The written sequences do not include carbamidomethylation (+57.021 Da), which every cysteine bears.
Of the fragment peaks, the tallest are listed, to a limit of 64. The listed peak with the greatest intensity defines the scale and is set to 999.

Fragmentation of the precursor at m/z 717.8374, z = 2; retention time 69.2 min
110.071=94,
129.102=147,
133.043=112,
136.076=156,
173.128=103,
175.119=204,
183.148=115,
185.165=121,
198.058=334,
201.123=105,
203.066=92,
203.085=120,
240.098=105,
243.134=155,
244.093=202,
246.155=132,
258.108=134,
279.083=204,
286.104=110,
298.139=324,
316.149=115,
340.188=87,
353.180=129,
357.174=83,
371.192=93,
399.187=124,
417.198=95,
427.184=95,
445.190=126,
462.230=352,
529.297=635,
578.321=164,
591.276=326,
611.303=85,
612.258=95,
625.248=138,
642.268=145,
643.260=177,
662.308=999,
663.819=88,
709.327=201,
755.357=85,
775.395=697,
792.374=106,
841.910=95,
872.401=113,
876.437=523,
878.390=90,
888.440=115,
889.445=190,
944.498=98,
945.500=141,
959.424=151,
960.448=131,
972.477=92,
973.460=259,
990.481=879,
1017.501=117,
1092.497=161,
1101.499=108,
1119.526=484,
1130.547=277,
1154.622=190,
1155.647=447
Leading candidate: N[+0.9840]SLENTLAESEAR
Assignment confidence: confident, 99%
Modified residues: deamidation on N1 | Formula: C57H95N17O26 | Calculated monoisotopic mass: 1433.6634 Da | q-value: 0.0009 | Source protein: Keratin, type I cuticular Ha3-II (Krt33b, Q61897) | Location: 294-306
Explained peaks:
175.119,y1
246.155,y2
462.230,y4
591.276,y5
662.308,y6
775.395,y7
876.437,y8
990.481,y9
1119.526,y10
203.066,b2
316.149,b3
445.190,b4
972.477,y9-H2O
298.139,b3-H2O
427.184,b4-H2O
642.268,b6-H2O
643.260,b6-NH3
755.357,b7-H2O
417.198,a4
709.327,parent-NH3²⁺
173.128,SL-CO internal
201.123,SL internal
243.134,LE internal
244.093,EN internal
357.174,LEN internal

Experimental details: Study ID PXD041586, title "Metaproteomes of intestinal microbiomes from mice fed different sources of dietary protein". Sample conditions: strain: C57BL/6J; material: feces; treatment: 20% casein protein diet. The peptides come from proteins digested with trypsin. The fragmentation method was HCD, and the measurements were made on Q Exactive HF.